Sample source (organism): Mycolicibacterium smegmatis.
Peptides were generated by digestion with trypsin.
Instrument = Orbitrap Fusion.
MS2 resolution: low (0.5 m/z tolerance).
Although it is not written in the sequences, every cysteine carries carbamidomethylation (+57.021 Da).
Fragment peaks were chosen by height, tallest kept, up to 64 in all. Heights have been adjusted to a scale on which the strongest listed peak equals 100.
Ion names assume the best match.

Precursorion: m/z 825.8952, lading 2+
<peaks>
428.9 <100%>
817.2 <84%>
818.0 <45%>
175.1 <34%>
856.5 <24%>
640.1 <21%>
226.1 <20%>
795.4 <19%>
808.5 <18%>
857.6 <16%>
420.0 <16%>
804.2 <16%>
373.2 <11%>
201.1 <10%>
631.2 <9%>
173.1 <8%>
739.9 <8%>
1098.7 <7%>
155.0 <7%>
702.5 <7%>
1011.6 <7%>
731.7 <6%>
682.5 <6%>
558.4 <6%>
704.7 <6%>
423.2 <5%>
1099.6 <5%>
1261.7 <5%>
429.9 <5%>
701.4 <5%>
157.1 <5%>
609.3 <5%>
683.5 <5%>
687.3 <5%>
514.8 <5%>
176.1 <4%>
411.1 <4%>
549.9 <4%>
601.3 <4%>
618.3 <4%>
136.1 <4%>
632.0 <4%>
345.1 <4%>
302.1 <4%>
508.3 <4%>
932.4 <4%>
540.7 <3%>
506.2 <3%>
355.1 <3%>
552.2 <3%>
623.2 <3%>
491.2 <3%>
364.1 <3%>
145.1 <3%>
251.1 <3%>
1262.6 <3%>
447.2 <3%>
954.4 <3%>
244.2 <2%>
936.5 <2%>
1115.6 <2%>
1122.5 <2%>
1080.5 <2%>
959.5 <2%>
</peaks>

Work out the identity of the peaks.
mz,ion
175.1,y1 +R
618.3,y5
856.5,y7 +HT
428.9,y7^2+
514.8,y9^2+ +GD
1115.6,y10 +S
558.4,y10^2+
640.1,y11^2+ +Y
739.9,y13^2+ +AE
173.1,b2 +AT
244.2,b3 +A
373.2,b4 +E
623.2,b6 +YS
795.4,b8 +GD
932.4,b9 +H
157.1,y1-H2O
601.3,y5-NH3
701.4,y6-H2O
702.5,y6-NH3
420.0,y7-H2O^2+
1011.6,y9-NH3
1261.7,y11-NH3
155.0,b2-H2O
226.1,b3-H2O
355.1,b4-H2O
145.1,a2
345.1,a4
508.3,a5
817.2,prec-H2O^2+
136.1,immonium Y
857.6,y7 M+1
1262.6,y11-NH3 M+1

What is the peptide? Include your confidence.
ATAEYSGDHTSSIRR
Confidence: high, 99%

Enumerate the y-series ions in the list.
y1, y5, y7, y9, y10, y11 and y13.